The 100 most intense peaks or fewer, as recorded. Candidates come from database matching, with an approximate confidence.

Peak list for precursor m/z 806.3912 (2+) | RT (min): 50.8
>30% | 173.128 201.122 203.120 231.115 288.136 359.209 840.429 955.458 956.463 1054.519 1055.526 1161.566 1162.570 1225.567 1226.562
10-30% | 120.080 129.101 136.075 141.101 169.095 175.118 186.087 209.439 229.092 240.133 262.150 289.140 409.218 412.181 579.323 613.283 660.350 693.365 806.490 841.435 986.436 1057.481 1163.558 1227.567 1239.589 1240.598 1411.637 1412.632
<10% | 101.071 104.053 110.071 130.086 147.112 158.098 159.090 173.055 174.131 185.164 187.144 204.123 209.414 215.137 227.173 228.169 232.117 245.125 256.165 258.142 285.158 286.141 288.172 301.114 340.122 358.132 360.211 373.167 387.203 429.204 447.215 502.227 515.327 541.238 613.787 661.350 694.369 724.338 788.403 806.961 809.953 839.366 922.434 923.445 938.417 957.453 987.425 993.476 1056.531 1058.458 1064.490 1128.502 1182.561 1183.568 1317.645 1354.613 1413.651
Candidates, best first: {"SLGDGQVDFNGIFSR": "99%"}
Modified residues: none
Molecular formula: C70H106N20O24
Calculated mass: 1610.7689 Da
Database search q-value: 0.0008
Measured neutral mass: 1610.768 Da
Residues whose order the peaks leave open: S1-L2, G11-I12
Fragment annotation: 101.07 is imm. Q | 120.08 is imm. F | 173.13 is a2 | 174.13 is a2 13C | 175.12 is y1 | 201.12 is b2 | 240.13 is b3-H2O | 245.13 is y2-NH3 | 258.14 is b3 | 262.15 is y2 | 301.11 is DGQ internal | 358.13 is GDGQ internal | 373.17 is b4 | 409.22 is y3 | 412.18 is b5-H2O | 579.32 is y5 | 693.37 is y6 | 694.37 is y6 13C | 840.43 is y7 | 841.44 is y7 13C | 938.42 is y8-NH3 | 955.46 is y8 | 956.46 is y8 13C | 1054.52 is y9 | 1055.53 is y9 13C | 1056.53 is y9 13C2 | 1182.56 is y10 | 1183.57 is y10 13C | 1239.59 is y11 | 1240.60 is y11 13C | 1354.61 is y12 | 1411.64 is y13 | 1412.63 is y13 13C

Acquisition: Enzymatic digestion was performed using trypsin. MS used: Q Exactive HF-X.